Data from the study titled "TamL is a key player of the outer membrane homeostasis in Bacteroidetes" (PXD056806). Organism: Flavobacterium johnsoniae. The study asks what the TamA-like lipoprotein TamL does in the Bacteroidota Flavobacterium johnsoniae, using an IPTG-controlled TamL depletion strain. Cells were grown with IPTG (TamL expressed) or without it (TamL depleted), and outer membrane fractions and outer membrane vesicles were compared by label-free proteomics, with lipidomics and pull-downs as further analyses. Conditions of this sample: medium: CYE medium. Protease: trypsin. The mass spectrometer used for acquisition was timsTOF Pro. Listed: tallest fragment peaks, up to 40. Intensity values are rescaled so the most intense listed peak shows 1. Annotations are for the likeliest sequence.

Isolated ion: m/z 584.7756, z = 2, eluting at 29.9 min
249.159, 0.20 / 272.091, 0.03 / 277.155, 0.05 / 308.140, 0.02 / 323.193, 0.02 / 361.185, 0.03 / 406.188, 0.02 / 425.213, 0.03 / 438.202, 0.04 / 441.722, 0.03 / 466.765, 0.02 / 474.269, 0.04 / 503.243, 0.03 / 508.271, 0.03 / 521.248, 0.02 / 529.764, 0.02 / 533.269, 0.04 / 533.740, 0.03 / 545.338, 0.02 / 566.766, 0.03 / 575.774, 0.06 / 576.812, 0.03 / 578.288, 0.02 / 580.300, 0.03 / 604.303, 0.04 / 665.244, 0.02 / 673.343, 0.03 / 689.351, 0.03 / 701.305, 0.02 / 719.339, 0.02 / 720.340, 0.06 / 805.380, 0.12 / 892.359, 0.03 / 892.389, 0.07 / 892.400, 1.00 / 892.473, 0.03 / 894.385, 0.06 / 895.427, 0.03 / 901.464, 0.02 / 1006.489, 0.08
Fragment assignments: 361.185: y3+; 474.269: y4+; 805.380: y7+; 892.400: y8+; 503.243: y9++; 277.155: b2+; 701.305: y6-NH3+; 249.159: a2+; 575.774: precursor-H2O++
What it could be:
- YLSSDELEGR - very high, 99%
Calculated monoisotopic mass: 1167.5408 Da
Precursor mass error: -3.5 ppm
Share of listed intensity explained: 61%
Bond coverage: 5 of 9
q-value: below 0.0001
Precursor neutral mass: 1167.537 Da
Order taken from the database: S4-E6, E8-R10